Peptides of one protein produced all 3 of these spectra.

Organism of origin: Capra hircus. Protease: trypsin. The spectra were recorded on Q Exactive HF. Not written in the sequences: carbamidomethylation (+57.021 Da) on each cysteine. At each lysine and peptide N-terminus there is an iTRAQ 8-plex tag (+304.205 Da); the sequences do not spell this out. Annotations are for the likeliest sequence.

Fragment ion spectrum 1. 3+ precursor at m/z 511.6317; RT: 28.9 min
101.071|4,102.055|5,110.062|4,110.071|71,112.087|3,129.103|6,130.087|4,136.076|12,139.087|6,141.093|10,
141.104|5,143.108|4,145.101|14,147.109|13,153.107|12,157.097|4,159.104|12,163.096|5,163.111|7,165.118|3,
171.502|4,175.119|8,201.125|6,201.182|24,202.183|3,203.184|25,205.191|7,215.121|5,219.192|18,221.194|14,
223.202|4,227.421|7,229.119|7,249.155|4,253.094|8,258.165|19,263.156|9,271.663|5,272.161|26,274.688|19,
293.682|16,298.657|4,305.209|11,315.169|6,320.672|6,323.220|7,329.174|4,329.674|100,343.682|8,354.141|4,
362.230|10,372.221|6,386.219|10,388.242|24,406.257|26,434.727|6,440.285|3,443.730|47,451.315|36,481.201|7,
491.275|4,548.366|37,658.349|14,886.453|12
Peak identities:
110.07: immonium H
253.09: int HD
263.16: b2-H2O++
272.16: b2++
274.69: y2++
305.21: intact tag
320.67: b3-H2O++
329.67: b3++
386.22: b4++
406.26: b1
434.73: b5-H2O++
443.73: b5++
451.32: y1
481.20: int HDLD
548.37: y2
658.35: b3
886.45: b5
What it could be:
1. THDLDVPK	0.99

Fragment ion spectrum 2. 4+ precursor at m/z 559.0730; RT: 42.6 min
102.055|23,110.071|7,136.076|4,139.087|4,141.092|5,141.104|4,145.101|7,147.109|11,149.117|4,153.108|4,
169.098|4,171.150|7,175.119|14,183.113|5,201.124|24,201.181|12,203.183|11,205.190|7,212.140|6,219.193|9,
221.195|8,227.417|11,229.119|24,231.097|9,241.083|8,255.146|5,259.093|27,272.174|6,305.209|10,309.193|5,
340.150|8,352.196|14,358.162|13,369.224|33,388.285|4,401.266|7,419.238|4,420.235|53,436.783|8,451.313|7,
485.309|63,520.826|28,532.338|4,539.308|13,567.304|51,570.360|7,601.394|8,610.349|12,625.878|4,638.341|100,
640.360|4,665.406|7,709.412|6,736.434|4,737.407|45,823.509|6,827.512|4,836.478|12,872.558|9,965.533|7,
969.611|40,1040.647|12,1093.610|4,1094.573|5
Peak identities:
102.06: immonium E
169.10: int AP
175.12: y1
201.12: int VE-CO
229.12: int VE
231.10: int EE-CO
241.08: int EE-H2O
255.15: y2-NH3
259.09: int EE
272.17: y2
305.21: intact tag
340.15: int VEE-H2O
352.20: y3-NH3
358.16: int VEE
369.22: y3
401.27: y4++
420.24: b1
436.78: y5++
485.31: y6++
520.83: y7++
539.31: a2
567.30: b2
570.36: y8++
601.39: int PAK
610.35: a3
625.88: y9-H2O++
638.34: b3
709.41: a4
737.41: b4
836.48: b5
872.56: y5
965.53: b6
969.61: y6
1040.65: y7
1094.57: b7
What it could be:
1. DFAVVEEVAPAKPPR	0.99

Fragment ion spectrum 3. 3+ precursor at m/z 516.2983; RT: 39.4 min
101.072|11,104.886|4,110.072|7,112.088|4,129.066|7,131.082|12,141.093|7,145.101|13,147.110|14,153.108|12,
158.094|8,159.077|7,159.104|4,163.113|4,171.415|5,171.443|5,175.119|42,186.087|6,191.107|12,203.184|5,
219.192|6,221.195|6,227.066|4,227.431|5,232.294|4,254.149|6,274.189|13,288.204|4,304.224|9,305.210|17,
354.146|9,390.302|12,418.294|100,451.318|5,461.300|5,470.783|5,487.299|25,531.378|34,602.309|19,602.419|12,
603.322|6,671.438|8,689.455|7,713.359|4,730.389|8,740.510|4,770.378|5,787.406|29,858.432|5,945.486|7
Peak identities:
101.07: immonium Q
112.09: immonium R-NH3
129.07: int AG
131.08: int AS-CO
158.09: y1-NH3
159.08: int AS
175.12: y1
186.09: int GQ
274.19: y2
390.30: a1
418.29: b1
487.30: y4
531.38: b2
602.42: b3
671.44: b4-H2O
689.46: b4
713.36: y6-NH3
730.39: y6
770.38: y7-NH3
787.41: y7
858.43: y8
945.49: y9
What it could be:
1. LLASAGQDNVVR	0.99

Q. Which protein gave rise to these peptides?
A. WD repeat-containing protein 44 (WDR44, A0A452FJK1).

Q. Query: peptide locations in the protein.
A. DFAVVEEVAPAKPPR (201-215), THDLDVPK (270-277), LLASAGQDNVVR (524-535).

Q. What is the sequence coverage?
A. Residues covered: 35; residues in the protein: 912; coverage: 4%.